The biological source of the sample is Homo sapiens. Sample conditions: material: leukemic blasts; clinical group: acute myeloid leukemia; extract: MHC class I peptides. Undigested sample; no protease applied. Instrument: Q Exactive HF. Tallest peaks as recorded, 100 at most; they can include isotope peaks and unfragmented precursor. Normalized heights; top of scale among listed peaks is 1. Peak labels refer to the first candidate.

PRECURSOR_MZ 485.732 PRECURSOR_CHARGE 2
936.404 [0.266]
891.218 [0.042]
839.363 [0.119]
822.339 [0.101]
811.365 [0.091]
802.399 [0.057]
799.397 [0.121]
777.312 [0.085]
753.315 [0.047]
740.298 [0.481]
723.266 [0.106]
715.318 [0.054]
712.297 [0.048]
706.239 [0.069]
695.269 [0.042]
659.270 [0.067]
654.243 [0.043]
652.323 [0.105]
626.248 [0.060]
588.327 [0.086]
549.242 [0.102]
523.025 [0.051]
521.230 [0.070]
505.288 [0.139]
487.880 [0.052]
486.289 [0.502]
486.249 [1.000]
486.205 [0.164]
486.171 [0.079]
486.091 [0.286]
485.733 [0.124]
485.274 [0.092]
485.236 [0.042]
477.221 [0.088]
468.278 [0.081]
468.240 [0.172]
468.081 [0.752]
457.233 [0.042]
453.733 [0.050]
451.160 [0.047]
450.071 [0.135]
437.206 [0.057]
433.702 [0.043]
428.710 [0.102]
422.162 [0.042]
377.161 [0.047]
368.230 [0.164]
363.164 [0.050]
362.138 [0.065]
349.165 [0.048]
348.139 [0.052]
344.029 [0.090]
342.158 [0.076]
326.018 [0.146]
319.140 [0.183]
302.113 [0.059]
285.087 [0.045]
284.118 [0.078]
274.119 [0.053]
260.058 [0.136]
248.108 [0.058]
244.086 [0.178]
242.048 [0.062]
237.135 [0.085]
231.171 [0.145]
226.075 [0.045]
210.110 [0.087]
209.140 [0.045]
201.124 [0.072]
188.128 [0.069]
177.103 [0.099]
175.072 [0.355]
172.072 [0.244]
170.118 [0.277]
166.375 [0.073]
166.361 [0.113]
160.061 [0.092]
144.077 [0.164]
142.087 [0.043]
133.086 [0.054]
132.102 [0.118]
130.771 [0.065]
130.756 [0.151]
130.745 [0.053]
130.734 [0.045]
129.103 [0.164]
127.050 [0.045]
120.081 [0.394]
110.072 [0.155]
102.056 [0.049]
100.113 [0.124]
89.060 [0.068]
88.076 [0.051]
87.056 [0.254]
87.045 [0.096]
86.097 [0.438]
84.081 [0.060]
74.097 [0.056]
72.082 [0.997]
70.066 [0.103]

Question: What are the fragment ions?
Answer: 72.082 (imm(V)); 86.097 (imm(L/I)); 87.056 (a(1)); 110.072 (imm(H)); 120.081 (imm(F)); 132.102 (y(1)); 144.077 (a(2)); 172.072 (b(2)); 209.140 (HV-CO internal); 231.171 (y(2)); 237.135 (HV internal); 302.113 (b(3)-NH3); 319.140 (b(3)); 362.138 (b(6)-NH3 2+); 368.230 (y(3)); 422.162 (M[+15.9949]HH internal); 428.710 (y(7) 2+); 453.733 (precursor-CH4SO 2+); 477.221 (precursor-NH3 2+); 485.733 (precursor 2+); 505.288 (y(4)); 521.230 (M[+15.9949]HHV internal); 588.327 (y(5)-CH4SO); 652.323 (y(5)); 712.297 (a(6)); 723.266 (b(6)-NH3); 740.298 (b(6)); 799.397 (y(6)); 811.365 (a(7)); 822.339 (b(7)-NH3); 839.363 (b(7))

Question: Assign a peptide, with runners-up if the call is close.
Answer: NGFM[+15.9949]HHVL
ID confidence: 99%